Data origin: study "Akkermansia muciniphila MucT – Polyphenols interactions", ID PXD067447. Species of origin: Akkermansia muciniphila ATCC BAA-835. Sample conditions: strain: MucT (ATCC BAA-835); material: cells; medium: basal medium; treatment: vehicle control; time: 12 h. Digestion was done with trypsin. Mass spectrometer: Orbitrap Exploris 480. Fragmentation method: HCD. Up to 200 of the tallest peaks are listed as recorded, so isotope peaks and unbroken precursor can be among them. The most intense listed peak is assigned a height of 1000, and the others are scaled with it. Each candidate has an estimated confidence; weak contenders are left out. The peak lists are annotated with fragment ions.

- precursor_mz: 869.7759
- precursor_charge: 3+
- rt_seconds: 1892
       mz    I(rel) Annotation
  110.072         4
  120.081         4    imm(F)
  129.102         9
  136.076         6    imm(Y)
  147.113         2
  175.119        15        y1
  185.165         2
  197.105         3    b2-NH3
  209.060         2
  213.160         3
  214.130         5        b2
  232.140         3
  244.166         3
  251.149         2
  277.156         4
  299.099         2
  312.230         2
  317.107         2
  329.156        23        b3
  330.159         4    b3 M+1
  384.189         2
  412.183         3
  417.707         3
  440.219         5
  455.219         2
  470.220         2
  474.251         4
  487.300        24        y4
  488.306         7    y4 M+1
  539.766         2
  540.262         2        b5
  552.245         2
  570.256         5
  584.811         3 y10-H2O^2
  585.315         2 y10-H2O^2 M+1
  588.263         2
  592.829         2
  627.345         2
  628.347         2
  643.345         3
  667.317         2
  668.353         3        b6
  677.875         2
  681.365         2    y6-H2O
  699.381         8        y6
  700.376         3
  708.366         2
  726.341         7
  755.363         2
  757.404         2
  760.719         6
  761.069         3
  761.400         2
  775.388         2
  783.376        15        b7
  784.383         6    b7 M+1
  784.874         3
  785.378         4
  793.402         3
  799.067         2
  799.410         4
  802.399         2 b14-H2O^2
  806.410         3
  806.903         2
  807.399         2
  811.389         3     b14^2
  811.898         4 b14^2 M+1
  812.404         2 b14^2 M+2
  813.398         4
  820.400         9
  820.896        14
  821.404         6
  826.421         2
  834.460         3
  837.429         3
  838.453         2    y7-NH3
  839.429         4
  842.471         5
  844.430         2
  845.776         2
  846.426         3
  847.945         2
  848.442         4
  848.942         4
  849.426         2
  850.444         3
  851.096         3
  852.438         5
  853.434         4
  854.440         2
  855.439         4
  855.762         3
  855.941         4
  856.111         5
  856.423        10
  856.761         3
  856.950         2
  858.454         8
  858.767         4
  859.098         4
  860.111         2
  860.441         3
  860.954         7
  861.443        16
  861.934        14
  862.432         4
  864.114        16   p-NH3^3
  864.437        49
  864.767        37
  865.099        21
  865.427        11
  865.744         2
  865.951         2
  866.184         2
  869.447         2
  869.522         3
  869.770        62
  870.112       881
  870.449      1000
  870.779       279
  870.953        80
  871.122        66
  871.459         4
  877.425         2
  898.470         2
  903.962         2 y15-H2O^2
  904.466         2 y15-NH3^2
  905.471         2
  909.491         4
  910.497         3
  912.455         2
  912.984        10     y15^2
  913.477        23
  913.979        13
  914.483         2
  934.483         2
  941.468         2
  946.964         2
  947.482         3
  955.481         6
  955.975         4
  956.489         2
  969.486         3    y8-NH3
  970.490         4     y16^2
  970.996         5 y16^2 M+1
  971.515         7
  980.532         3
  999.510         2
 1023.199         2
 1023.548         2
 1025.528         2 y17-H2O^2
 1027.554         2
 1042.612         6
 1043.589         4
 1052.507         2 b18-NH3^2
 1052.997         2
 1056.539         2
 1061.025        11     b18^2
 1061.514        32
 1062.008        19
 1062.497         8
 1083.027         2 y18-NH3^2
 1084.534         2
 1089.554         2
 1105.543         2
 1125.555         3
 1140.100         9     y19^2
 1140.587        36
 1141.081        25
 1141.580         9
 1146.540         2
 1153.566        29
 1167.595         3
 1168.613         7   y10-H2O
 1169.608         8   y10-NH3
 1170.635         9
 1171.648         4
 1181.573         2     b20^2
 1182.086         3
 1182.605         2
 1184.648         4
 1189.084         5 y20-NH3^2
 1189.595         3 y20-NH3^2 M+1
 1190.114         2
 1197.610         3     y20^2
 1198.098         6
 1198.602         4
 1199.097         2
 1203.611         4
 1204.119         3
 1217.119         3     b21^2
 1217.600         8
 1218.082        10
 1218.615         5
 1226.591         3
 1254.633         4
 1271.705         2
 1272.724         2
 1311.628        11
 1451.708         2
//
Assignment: GRDPNKDQSYFLSLMRPDQIAR
Conf.: 90%
Other candidates: nothing close
Theoretical neutral mass: 2606.3024 Da
Intensity explained: 7%
Bonds covered: 10 of 21
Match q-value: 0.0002
From protein: tRNA-specific 2-thiouridylase MnmA (mnmA, B2UPK4)
Residues: 140-161
Organism: Akkermansia muciniphila
Residues whose order the peaks leave open: G1-R2, P4-N5, Q8-L14, M15-R16, P17-D18, Q19-I20